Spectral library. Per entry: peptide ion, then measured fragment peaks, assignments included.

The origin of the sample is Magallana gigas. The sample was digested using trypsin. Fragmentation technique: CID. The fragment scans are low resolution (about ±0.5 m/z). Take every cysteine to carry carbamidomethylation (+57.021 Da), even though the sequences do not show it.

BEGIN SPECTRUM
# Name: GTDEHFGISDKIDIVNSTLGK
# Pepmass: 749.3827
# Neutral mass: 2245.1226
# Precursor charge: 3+
# mass  rel. int.  annotation
461.2  240
560.3  199
578.4  207
594.4  513  y_11^2 or b_11^2
619.3  472  y_6
620.4  200  y_6 isotope
641.9  400
651.0  567  b_12^2
652.0  248
658.4  217
675.2  412
687.3  280  b_6
695.5  326  y_13^2
699.5  230  b_13-H2O^2
708.5  706  b_13^2
718.4  771  y_7
719.5  262  y_7 isotope
723.1  295
725.3  240
727.7  270
728.5  714
729.3  208
730.5  189
731.5  481
732.5  519
733.6  220
735.6  208
737.5  586
738.3  430
740.5  999
741.4  288
778.6  184
780.7  586  y_15^2
801.3  209
814.6  221  b_15^2
823.1  466
831.4  346  y_8
832.7  202
840.0  229
854.1  465  y_16^2
855.2  329
857.4  290  b_8
858.5  237
861.4  458
862.4  234
883.3  363
914.3  209
915.2  272  b_17^2
922.6  286  y_17^2
938.3  185
944.4  204  b_9
946.5  597  y_9
947.4  434  y_9 isotope
948.5  184
988.1  206
1008.4  311
1009.4  192
1023.7  303
1042.5  184
1044.7  208  y_19^2
1059.4  709  b_10
1060.4  260  b_10 isotope
1155.4  583
1156.5  259
END SPECTRUM
Chance of being right: 99%